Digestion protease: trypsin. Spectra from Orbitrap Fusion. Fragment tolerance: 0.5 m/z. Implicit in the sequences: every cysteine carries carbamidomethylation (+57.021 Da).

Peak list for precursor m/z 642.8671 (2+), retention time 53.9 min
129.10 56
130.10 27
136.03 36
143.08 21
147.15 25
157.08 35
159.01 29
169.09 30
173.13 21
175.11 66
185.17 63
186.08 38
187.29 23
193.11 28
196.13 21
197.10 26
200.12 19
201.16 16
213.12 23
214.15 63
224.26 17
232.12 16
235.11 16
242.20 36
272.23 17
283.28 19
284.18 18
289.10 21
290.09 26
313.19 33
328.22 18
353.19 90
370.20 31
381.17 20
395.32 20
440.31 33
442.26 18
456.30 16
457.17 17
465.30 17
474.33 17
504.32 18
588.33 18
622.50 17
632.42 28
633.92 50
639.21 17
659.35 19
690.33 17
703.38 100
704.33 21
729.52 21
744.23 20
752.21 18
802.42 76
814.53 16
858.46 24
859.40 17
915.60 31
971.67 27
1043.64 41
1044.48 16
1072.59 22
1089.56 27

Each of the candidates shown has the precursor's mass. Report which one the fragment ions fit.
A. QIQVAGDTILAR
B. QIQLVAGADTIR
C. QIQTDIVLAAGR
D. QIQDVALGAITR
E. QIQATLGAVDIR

B
Looking at matched b and y ions, we get 5 for A, 9 for B, 7 for C, 5 for D and 5 for E.

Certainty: 99%
Assigned peaks:
157.08 → y1-H2O+
175.11 → y1+
214.15 → a2+
224.26 → b2-H2O+
242.20 → b2+
353.19 → b3-NH3+
370.20 → b3+
465.30 → b4-H2O+
504.32 → y4+
632.42 → y6+
633.92 → parent-H2O++
703.38 → y7+
704.33 → y7+ isotope
802.42 → y8+
915.60 → y9+
1043.64 → y10+
1044.48 → y10+ isotope